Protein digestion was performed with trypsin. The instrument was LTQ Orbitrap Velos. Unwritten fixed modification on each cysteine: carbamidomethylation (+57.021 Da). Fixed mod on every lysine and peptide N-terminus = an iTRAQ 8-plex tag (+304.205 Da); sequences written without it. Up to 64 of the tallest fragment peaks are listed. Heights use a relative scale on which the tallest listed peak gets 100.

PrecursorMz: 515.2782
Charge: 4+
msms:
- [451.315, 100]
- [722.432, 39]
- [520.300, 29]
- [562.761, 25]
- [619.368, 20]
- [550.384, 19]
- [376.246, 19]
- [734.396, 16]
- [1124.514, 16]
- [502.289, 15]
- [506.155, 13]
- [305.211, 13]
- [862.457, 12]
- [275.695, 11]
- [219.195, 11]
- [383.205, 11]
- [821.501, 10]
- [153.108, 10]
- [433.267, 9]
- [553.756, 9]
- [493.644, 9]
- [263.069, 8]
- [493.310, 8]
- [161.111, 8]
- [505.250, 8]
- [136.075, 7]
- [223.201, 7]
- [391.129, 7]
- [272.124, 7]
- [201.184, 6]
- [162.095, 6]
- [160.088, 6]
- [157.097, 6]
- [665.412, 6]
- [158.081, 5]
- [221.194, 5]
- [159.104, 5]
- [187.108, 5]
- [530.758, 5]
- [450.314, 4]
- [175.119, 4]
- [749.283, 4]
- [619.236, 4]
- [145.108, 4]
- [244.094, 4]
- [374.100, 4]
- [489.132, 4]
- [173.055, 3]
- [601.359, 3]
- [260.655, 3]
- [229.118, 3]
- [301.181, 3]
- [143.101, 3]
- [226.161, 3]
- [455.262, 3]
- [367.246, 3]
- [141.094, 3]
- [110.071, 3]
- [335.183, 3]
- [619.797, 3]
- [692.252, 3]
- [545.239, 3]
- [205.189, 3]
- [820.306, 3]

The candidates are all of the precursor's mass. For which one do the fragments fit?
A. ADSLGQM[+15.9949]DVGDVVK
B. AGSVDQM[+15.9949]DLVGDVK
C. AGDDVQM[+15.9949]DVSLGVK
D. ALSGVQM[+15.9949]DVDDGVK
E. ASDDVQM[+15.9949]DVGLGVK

(B)
Count of matched b and y ions: 6 for A, 14 for B, 6 for C, 6 for D and 5 for E.

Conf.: secure, 99%
Identified fragments: {"internal-VG": 157.097, "internal-GD": 173.055, "internal-SV": 187.108, "y1^2": 226.161, "internal-DL": 229.118, "internal-M[+15.9949]D": 263.069, "internal-VGD": 272.124, "y2^2": 275.695, "intact tag": 305.211, "b1": 376.246, "internal-DQM[+15.9949]": 391.129, "b2": 433.267, "y1": 451.315, "b3-H2O": 502.289, "internal-DQM[+15.9949]D": 506.155, "b3": 520.300, "y2": 550.384, "b4-H2O": 601.359, "b4": 619.368, "y3": 665.412, "y4": 722.432, "b5": 734.396, "y5": 821.501, "b6": 862.457, "b8": 1124.514}